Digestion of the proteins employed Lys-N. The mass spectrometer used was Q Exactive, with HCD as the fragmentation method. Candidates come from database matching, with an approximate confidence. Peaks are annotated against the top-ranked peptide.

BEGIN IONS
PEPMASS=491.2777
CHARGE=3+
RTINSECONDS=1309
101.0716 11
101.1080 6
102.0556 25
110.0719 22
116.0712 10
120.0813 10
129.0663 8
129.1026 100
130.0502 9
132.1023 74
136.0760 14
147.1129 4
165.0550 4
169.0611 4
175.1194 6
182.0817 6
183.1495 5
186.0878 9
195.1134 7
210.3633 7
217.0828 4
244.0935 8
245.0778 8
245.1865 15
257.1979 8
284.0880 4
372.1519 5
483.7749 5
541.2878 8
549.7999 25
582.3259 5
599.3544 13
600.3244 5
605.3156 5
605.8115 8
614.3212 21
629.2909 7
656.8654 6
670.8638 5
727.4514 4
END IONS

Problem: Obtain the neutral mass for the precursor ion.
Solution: 1470.811 Da, obtained as 3 × (m/z − 1.00728).

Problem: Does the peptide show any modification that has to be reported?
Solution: No, none to report.

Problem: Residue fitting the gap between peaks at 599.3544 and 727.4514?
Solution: The match is lysine (K): gap 128.0970, residue mass 128.0950.

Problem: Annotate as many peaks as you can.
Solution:
132.10	y1
245.19	y2
257.20	b2
129.10	b2++
599.35	b5
727.45	b6
549.80	b10++
614.32	b11++
670.86	b12++
582.33	b5-NH3
483.77	b9-NH3++
541.29	b10-NH3++
605.32	b11-H2O++
605.81	b11-NH3++
101.11	a1
129.07	int AG
186.09	int GQ
217.08	int DE-CO
244.09	int EN
245.08	int DE
372.15	int AGQD
101.07	imm(Q)
102.06	imm(E)

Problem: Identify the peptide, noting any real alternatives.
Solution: KKENVKAGQDELL
Confidence: 99%

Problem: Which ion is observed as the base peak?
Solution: m/z 129.1026 is labelled b2++, which refers to the first 2 residues (KK), charge 2+.

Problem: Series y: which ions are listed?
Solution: y1 and y2.